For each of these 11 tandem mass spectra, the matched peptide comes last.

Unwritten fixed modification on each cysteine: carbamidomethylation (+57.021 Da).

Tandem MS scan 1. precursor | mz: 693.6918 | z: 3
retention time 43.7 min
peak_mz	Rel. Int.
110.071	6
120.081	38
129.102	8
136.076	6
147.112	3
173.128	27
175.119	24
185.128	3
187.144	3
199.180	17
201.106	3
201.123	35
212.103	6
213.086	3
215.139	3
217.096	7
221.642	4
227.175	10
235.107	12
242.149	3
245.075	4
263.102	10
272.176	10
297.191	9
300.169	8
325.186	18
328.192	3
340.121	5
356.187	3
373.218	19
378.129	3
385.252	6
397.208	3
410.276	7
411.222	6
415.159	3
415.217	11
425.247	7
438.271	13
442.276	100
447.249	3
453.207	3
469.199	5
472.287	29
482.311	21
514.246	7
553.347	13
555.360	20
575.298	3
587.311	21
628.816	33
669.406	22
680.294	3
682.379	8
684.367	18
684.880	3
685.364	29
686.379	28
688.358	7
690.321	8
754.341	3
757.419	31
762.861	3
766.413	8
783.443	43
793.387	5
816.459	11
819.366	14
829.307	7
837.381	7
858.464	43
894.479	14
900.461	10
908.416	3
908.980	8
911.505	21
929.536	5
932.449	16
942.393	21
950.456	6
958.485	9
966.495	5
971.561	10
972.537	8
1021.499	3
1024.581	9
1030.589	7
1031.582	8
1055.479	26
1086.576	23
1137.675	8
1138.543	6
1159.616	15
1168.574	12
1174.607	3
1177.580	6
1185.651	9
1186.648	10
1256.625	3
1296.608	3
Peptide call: FDDEANHLLLQNNLPAVR (high, 99%)
Calculated mass: 2078.0545 Da
Precursor error: -0.4 ppm
Order not fixed by the main ion series: E4-H7, P15-V17
Peaks accounted for: 110.071 [immonium H], 120.081 [immonium F], 175.119 [y1], 221.642 [y4(2+)], 235.107 [a2], 263.102 [b2], 325.186 [NLP internal], 378.129 [b3], 415.159 [b7(2+)], 425.247 [y4-NH3], 442.276 [y4], 555.360 [y5], 669.406 [y6], 754.341 [b13-NH3(2+)], 762.861 [b13(2+)], 766.413 [y7-NH3], 783.443 [y7], 829.307 [b7], 894.479 [y8-NH3], 908.980 [y16(2+)], 911.505 [y8], 942.393 [b8], 966.495 [y17(2+)], 1024.581 [y9], 1055.479 [b9], 1137.675 [y10], 1168.574 [b10], 1296.608 [b11]

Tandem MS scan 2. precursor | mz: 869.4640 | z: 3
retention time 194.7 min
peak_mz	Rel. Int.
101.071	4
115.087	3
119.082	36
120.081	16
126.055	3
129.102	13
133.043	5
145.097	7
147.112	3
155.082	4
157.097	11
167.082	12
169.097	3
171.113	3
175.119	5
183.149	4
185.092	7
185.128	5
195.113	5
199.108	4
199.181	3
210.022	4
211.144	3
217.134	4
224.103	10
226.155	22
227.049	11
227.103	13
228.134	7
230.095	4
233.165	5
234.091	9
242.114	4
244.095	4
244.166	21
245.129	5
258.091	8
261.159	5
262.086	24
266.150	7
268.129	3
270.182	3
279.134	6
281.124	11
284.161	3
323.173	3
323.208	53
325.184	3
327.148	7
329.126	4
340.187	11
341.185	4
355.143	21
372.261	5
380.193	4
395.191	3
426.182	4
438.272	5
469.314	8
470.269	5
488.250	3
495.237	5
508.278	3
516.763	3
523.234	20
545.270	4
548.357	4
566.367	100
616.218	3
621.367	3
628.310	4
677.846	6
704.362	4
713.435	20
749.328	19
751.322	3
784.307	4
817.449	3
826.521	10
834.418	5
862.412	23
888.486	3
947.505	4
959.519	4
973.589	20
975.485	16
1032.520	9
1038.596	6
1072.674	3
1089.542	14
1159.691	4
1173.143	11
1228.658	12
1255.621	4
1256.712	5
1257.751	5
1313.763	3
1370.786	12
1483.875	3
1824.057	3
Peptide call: [+42.0106]-CPRCPAPELLGGPSVFLFPPKPK (high, 99%)
Calculated mass: 2605.3549 Da
Precursor error: +5.9 ppm
Order not fixed by the main ion series: C1-L9, G12-P13, S14-V15
Peaks accounted for: 120.081 [immonium F], 129.102 [y1-H2O], 133.043 [immonium C(cam)], 147.112 [y1], 224.103 [GPS-H2O internal], 226.155 [y2-H2O], 228.134 [LGG internal], 242.114 [GPS internal], 244.166 [y2], 266.150 [PAP internal], 284.161 [PSV internal], 323.208 [PPK internal], 329.126 [CPA internal], 340.187 [PEL internal], 341.185 [GPSV internal], 372.261 [y3], 395.191 [PAPE internal], 426.182 [CPAP internal], 469.314 [y4], 508.278 [PAPEL internal], 566.367 [y5], 713.435 [y6], 826.521 [y7], 973.589 [y8], 1159.691 [y10], 1313.763 [y12], 1370.786 [y13], 1483.875 [y14]

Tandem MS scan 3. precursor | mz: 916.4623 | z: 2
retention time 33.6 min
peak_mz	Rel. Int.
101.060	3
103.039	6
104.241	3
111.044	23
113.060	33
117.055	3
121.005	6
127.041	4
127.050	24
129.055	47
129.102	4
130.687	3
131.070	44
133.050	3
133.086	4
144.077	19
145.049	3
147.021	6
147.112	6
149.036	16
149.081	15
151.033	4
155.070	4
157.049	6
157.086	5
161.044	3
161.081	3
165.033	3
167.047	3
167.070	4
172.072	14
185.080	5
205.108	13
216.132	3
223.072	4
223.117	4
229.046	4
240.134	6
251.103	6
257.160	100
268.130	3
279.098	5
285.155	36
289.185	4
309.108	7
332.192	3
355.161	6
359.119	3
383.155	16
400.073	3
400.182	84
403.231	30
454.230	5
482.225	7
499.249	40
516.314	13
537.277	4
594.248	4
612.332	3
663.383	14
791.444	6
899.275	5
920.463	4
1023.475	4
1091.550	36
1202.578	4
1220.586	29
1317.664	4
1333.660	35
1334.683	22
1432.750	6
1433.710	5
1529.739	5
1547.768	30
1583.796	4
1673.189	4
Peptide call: [+43.0058]-NIEVLEGNEQFINAAK (high, 99%)
Calculated mass: 1830.9112 Da
Precursor error: -0.6 ppm
Order not fixed by the main ion series: N1-E3, G7-E9
Peaks accounted for: 129.102 [y1-H2O], 147.112 [y1], 289.185 [y3], 383.155 [b3-NH3], 400.182 [b3], 403.231 [y4], 482.225 [b4-NH3], 499.249 [b4], 516.314 [y5], 537.277 [y10-H2O(2+)], 612.332 [b5], 663.383 [y6], 791.444 [y7], 1023.475 [b9-H2O], 1091.550 [y10], 1202.578 [y11-H2O], 1220.586 [y11], 1333.660 [y12], 1432.750 [y13]

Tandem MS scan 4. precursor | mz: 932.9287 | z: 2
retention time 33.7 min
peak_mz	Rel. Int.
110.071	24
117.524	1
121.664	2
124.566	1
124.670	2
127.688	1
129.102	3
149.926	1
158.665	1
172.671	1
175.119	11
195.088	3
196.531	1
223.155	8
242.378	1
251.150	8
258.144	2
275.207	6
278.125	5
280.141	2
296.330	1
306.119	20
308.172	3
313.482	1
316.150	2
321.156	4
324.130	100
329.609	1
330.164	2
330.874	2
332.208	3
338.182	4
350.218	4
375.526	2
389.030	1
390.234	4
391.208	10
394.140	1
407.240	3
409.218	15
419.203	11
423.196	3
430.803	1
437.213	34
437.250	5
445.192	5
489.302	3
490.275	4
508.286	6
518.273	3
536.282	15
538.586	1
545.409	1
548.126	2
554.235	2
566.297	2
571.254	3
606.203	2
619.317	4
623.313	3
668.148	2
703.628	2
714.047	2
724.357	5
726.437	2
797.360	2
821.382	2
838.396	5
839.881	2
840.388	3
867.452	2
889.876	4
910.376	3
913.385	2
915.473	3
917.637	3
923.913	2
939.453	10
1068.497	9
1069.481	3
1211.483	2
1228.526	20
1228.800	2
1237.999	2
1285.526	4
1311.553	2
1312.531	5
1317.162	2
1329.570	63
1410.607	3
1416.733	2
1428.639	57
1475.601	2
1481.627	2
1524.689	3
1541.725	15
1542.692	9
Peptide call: EGHIVTCETNTGEVYR (high, 99%)
Calculated mass: 1863.8421 Da
Precursor error: +0.4 ppm
Order not fixed by the main ion series: E1-H3
Peaks accounted for: 110.071 [immonium H], 175.119 [y1], 195.088 [GH internal], 223.155 [HI-CO internal], 251.150 [HI internal], 306.119 [b3-H2O], 308.172 [GHI internal], 321.156 [y2-NH3], 324.130 [b3], 338.182 [y2], 350.218 [HIV internal], 407.240 [GHIV internal], 409.218 [a4], 419.203 [b4-H2O], 437.213 [b4], 437.250 [y3], 508.286 [a5], 518.273 [b5-H2O], 536.282 [b5], 566.297 [y4], 571.254 [b10(2+)], 619.317 [b6-H2O], 623.313 [y5], 724.357 [y6], 797.360 [b7], 821.382 [y7-NH3], 838.396 [y7], 923.913 [precursor-H2O(2+)], 939.453 [y8], 1068.497 [y9], 1228.526 [y10], 1311.553 [y11-H2O], 1329.570 [y11], 1410.607 [b13-H2O], 1428.639 [y12], 1524.689 [y13-NH3], 1541.725 [y13]

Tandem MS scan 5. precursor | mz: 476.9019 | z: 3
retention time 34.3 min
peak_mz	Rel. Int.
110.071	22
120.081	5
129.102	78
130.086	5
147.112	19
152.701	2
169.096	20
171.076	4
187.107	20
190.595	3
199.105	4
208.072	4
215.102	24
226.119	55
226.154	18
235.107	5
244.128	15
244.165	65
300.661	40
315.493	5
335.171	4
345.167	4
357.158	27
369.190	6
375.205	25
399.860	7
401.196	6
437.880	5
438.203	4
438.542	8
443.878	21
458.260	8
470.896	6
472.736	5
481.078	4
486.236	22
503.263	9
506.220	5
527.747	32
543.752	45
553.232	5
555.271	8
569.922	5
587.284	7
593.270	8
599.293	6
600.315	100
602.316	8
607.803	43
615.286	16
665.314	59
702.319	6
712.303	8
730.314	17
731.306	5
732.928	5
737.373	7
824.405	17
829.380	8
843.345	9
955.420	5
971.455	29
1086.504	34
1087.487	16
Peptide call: VDKDFSHPQMPK (high, 99%)
Calculated mass: 1427.6867 Da
Precursor error: -2.0 ppm
Order not fixed by the main ion series: none
Peaks accounted for: 110.071 [immonium H], 120.081 [immonium F], 129.102 [y1-H2O], 130.086 [y1-NH3], 147.112 [y1], 187.107 [a2], 215.102 [b2], 226.119 [PQ internal], 226.154 [y2-H2O], 235.107 [FS internal], 244.128 [DK internal], 244.165 [y2], 300.661 [y5(2+)], 357.158 [PQM internal], 369.190 [y6(2+)], 375.205 [y3], 443.878 [y11(3+)], 470.896 [precursor-H2O(3+)], 486.236 [y8(2+)], 503.263 [y4], 506.220 [DKDF internal], 527.747 [b9(2+)], 543.752 [y9(2+)], 587.284 [b5-H2O], 593.270 [b10(2+)], 599.293 [y10-NH3(2+)], 600.315 [y5], 607.803 [y10(2+)], 665.314 [y11(2+)], 737.373 [y6], 824.405 [y7], 829.380 [b7], 1086.504 [y9]

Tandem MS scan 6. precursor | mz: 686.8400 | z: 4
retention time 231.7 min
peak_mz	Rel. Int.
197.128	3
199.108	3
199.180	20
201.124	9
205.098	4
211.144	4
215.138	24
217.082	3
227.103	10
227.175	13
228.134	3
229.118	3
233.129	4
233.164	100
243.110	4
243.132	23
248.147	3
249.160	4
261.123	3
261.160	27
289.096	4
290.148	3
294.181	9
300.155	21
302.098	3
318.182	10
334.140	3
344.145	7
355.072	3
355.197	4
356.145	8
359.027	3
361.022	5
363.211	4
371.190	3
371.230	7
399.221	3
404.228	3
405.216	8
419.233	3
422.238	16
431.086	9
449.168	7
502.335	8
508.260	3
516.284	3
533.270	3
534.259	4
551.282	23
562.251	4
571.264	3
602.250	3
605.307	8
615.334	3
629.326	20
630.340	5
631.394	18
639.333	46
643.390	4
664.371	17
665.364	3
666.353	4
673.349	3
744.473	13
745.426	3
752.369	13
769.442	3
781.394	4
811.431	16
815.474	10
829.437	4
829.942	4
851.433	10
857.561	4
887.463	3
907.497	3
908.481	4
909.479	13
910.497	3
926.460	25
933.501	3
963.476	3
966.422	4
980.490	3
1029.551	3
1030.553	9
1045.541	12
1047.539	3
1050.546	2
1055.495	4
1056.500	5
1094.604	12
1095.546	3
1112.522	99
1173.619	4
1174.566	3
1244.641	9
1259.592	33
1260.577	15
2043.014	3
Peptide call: [+43.0058]-DYEFEKLLYKIFGEDFIEQFK (fairly high, 90%)
Calculated mass: 2743.3421 Da
Precursor error: -4.1 ppm
Order not fixed by the main ion series: D1-I11, F20-K21
Peaks accounted for: 294.181 [y2], 302.098 [GED internal], 318.182 [IFG internal], 334.140 [FGE internal], 371.190 [IEQ internal], 371.230 [EKL internal], 404.228 [y3-H2O], 405.216 [y3-NH3], 422.238 [y3], 449.168 [FGED internal], 533.270 [y4-H2O], 534.259 [y4-NH3], 551.282 [y4], 664.371 [y5], 811.431 [y6], 926.460 [y7], 1055.495 [y8], 1056.500 [y8 isotope], 1112.522 [y9], 1259.592 [y10]

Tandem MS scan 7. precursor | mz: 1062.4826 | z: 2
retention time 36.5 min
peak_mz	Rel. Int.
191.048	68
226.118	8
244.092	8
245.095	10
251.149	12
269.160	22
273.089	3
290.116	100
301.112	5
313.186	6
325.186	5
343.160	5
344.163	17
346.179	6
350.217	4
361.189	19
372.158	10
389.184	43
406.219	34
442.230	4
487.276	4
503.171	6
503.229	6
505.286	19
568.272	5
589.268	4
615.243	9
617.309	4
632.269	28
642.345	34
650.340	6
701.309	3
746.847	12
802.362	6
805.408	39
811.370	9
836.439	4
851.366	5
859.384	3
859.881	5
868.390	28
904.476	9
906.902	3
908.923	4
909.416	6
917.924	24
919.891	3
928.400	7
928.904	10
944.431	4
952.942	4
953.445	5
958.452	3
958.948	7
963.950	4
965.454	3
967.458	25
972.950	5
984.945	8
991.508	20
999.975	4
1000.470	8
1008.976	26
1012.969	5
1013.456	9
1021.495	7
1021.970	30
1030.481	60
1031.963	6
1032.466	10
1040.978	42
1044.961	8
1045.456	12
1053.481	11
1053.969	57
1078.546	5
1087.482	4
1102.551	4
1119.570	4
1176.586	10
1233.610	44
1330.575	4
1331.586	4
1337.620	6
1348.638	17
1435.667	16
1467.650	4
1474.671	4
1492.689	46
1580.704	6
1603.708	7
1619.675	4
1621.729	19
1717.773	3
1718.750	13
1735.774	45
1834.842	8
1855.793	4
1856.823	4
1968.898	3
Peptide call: [+43.0058]-M[+15.9949]VVNEGSDGGQSVYHVHLH (high, 99%)
Calculated mass: 2122.9491 Da
Precursor error: +0.8 ppm
Order not fixed by the main ion series: none
Peaks accounted for: 191.048 [b1], 226.118 [b2-CH4SO], 244.092 [NE internal], 251.149 [y2-H2O], 269.160 [y2], 290.116 [b2], 301.112 [NEG internal], 313.186 [VVN internal], 325.186 [b3-CH4SO], 343.160 [VNE internal], 350.217 [VHL internal], 361.189 [a3], 389.184 [b3], 406.219 [y3], 442.230 [VVNE internal], 487.276 [y4-H2O], 503.229 [b4], 505.286 [y4], 568.272 [b5-CH4SO], 615.243 [b5-NH3], 617.309 [y11(2+)], 632.269 [b5], 642.345 [y5], 746.847 [y14(2+)], 802.362 [y15-H2O(2+)], 805.408 [y6], 811.370 [y15(2+)], 851.366 [b16-NH3(2+)], 859.384 [y16-H2O(2+)], 859.881 [b16(2+)], 868.390 [y16(2+)], 904.476 [y7], 908.923 [y17-H2O(2+)], 909.416 [y17-NH3(2+)], 917.924 [y17(2+)], 919.891 [b17-NH3(2+)], 928.400 [b17(2+)], 928.904 [b17(2+) isotope], 958.452 [y18-H2O(2+)], 958.948 [y18-NH3(2+)], 967.458 [y18(2+)], 984.945 [b18(2+)], 991.508 [y8], 1030.481 [precursor-CH4SO(2+)], 1053.481 [precursor-H2O(2+)], 1053.969 [precursor-NH3(2+)], 1119.570 [y9], 1176.586 [y10], 1233.610 [y11], 1348.638 [y12], 1435.667 [y13], 1474.671 [y14-H2O], 1492.689 [y14], 1603.708 [y15-H2O], 1619.675 [b15], 1621.729 [y15], 1717.773 [y16-H2O], 1718.750 [b16], 1735.774 [y16], 1834.842 [y17], 1855.793 [b17], 1968.898 [b18]

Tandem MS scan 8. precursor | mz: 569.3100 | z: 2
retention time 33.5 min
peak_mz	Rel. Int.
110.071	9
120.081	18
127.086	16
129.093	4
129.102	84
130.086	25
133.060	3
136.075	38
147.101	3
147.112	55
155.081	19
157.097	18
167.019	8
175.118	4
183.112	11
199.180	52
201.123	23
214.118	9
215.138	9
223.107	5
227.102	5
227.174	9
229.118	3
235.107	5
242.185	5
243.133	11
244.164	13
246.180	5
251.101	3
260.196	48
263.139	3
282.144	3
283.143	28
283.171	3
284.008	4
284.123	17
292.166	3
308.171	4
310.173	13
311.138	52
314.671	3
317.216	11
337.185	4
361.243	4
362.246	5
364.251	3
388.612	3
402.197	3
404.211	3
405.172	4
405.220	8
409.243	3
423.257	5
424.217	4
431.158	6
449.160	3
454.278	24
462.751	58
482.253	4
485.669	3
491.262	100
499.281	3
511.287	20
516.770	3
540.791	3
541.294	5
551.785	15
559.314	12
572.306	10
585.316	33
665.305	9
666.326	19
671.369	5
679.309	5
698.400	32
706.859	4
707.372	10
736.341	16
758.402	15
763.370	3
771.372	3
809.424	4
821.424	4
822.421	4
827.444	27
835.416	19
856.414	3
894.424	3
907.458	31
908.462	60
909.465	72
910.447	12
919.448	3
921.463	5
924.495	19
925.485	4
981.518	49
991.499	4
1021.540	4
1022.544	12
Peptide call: GVGPELMHAVK (fairly high, 90%)
Calculated mass: 1136.6012 Da
Precursor error: +3.7 ppm
Order not fixed by the main ion series: none
Peaks accounted for: 110.071 [immonium H], 127.086 [GP-CO internal], 129.102 [a2], 130.086 [y1-NH3], 147.112 [y1], 155.081 [GP internal], 157.097 [b2], 214.118 [b3], 215.138 [EL-CO internal], 227.102 [PE internal], 243.133 [EL internal], 246.180 [y2], 284.123 [GPE internal], 308.171 [HAV internal], 317.216 [y3], 402.197 [b8-H2O(2+)], 405.220 [y7-H2O(2+)], 454.278 [y4], 462.751 [y8(2+)], 482.253 [y9-H2O(2+)], 491.262 [y9(2+)], 540.791 [y10(2+)], 585.316 [y5], 666.326 [b7-H2O], 698.400 [y6], 809.424 [y7-H2O], 827.444 [y7], 924.495 [y8], 981.518 [y9], 991.499 [b10]

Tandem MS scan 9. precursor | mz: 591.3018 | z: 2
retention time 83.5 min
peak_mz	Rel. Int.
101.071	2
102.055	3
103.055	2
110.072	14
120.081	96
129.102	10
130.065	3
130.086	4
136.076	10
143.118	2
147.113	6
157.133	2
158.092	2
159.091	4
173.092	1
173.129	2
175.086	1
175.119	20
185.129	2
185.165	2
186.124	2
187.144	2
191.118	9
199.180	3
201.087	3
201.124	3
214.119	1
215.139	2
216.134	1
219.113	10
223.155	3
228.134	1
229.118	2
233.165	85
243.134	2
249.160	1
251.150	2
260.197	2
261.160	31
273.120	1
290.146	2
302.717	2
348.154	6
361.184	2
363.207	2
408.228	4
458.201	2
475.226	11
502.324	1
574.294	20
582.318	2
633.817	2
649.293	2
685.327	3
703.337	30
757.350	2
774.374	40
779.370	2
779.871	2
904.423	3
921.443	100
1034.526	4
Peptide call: FIFAEVNADR (high, 99%)
Calculated mass: 1180.5877 Da
Precursor error: +1.2 ppm
Order not fixed by the main ion series: none
Peaks accounted for: 102.055 [immonium E], 120.081 [immonium F], 158.092 [y1-NH3], 173.092 [AE-CO internal], 175.119 [y1], 186.124 [VN-CO internal], 191.118 [FA-CO internal], 201.087 [AE internal], 201.124 [EV-CO internal], 214.119 [VN internal], 219.113 [FA internal], 229.118 [EV internal], 233.165 [a2], 261.160 [b2], 273.120 [y2-NH3], 290.146 [y2], 348.154 [FAE internal], 361.184 [y3], 408.228 [b3], 458.201 [y4-NH3], 475.226 [y4], 574.294 [y5], 685.327 [y6-H2O], 703.337 [y6], 757.350 [y7-NH3], 774.374 [y7], 904.423 [y8-NH3], 921.443 [y8], 1034.526 [y9]

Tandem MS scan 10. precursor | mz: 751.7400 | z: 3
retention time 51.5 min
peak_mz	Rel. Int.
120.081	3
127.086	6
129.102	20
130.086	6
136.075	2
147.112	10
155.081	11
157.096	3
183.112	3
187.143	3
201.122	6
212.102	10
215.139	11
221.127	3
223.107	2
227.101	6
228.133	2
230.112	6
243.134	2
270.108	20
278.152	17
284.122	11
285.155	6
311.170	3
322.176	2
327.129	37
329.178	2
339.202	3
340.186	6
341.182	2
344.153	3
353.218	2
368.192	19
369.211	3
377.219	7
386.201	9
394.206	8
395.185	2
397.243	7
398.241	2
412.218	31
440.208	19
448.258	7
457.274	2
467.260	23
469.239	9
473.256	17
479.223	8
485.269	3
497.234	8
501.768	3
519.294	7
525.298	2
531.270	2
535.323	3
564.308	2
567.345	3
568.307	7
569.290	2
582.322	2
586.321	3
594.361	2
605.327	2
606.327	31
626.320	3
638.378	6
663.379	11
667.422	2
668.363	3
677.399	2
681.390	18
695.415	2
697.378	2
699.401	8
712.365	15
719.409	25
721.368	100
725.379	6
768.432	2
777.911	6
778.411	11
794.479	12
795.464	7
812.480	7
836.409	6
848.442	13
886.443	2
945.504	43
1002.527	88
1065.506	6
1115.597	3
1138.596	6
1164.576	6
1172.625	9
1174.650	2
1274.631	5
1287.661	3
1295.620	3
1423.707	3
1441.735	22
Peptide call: GVQTVTLIPGDGIGPEISAAVMK (high, 99%)
Calculated mass: 2252.2086 Da
Precursor error: -4.6 ppm
Order not fixed by the main ion series: G1-V2, P9-G10
Peaks accounted for: 127.086 [PG-CO internal], 129.102 [a2], 130.086 [y1-NH3], 147.112 [y1], 155.081 [PG internal], 157.096 [b2], 183.112 [TV-H2O internal], 187.143 [TL-CO internal], 201.122 [TV internal], 212.102 [QT-H2O internal], 215.139 [TL internal], 227.101 [PE internal], 228.133 [VQ internal], 230.112 [QT internal], 243.134 [EI internal], 270.108 [PGD internal], 278.152 [y2], 284.122 [GPE internal], 285.155 [b3], 311.170 [VQT-H2O internal], 322.176 [PEI-H2O internal], 327.129 [PGDG internal], 329.178 [VQT internal], 340.186 [PEI internal], 368.192 [b4-H2O], 377.219 [y3], 386.201 [b4], 448.258 [y4], 457.274 [a5], 467.260 [b5-H2O], 473.256 [y9(2+)], 485.269 [b5], 497.234 [PGDGIG internal], 501.768 [y10(2+)], 519.294 [y5], 568.307 [b6-H2O], 569.290 [b6-NH3], 586.321 [b6], 606.327 [y6], 681.390 [b7-H2O], 699.401 [b7], 712.365 [y15-H2O(2+)], 719.409 [y7], 721.368 [y15(2+)], 777.911 [y16(2+)], 778.411 [y16(2+) isotope], 794.479 [b8-H2O], 795.464 [b8-NH3], 812.480 [b8], 848.442 [y8], 945.504 [y9], 1002.527 [y10], 1115.597 [y11], 1138.596 [b12], 1172.625 [y12], 1287.661 [y13], 1423.707 [y15-H2O], 1441.735 [y15]

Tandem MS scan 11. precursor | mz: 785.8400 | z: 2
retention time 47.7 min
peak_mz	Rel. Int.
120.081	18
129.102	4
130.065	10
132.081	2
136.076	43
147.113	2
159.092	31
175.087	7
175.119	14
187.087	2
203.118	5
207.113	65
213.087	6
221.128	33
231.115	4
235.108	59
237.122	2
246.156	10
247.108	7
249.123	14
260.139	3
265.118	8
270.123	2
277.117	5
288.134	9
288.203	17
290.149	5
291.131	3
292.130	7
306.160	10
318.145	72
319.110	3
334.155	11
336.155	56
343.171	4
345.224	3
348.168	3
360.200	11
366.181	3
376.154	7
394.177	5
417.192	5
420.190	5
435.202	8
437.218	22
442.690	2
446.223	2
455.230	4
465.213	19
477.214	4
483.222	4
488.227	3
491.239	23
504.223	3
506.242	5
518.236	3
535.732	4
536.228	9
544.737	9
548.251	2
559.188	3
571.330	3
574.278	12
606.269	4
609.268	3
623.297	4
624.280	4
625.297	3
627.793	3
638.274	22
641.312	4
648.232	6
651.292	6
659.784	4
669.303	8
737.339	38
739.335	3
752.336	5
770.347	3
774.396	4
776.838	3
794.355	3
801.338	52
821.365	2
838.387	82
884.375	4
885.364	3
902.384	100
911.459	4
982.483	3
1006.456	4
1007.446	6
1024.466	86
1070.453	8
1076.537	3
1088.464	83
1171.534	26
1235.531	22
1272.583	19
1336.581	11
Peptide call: AYTFWTYM[+15.9949]MNAR (high, 98%)
Calculated mass: 1569.6745 Da
Precursor error: -5.7 ppm
Order not fixed by the main ion series: A1-Y2
Peaks accounted for: 120.081 [immonium F], 136.076 [immonium Y], 159.092 [immonium W], 175.119 [y1], 207.113 [a2], 221.128 [TF-CO internal], 231.115 [TF-H2O internal], 235.108 [b2], 237.122 [YT-CO internal], 246.156 [y2], 247.108 [YT-H2O internal], 249.123 [TF internal], 260.139 [WT-CO internal], 265.118 [YT internal], 270.123 [WT-H2O internal], 288.134 [WT internal], 306.160 [FW-CO internal], 318.145 [b3-H2O], 334.155 [FW internal], 336.155 [b3], 343.171 [y3-NH3], 360.200 [y3], 417.192 [TFW-H2O internal], 435.202 [TFW internal], 442.690 [y7-H2O(2+)], 455.230 [a4], 465.213 [b4-H2O], 483.222 [b4], 491.239 [y4], 535.732 [y8-H2O(2+)], 536.228 [y8-NH3(2+)], 544.737 [y8(2+)], 574.278 [y5-CH4SO], 609.268 [y9-H2O(2+)], 638.274 [y5], 641.312 [a5], 651.292 [b5-H2O], 659.784 [y10-H2O(2+)], 669.303 [b5], 737.339 [y6-CH4SO], 752.336 [b6-H2O], 770.347 [b6], 776.838 [precursor-H2O(2+)], 801.338 [y6], 838.387 [y7-CH4SO], 884.375 [y7-H2O], 885.364 [y7-NH3], 902.384 [y7], 1024.466 [y8-CH4SO], 1070.453 [y8-H2O], 1088.464 [y8], 1171.534 [y9-CH4SO], 1235.531 [y9], 1272.583 [y10-CH4SO], 1336.581 [y10]

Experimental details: Taxon: Homo sapiens. Peptides were fragmented with HCD.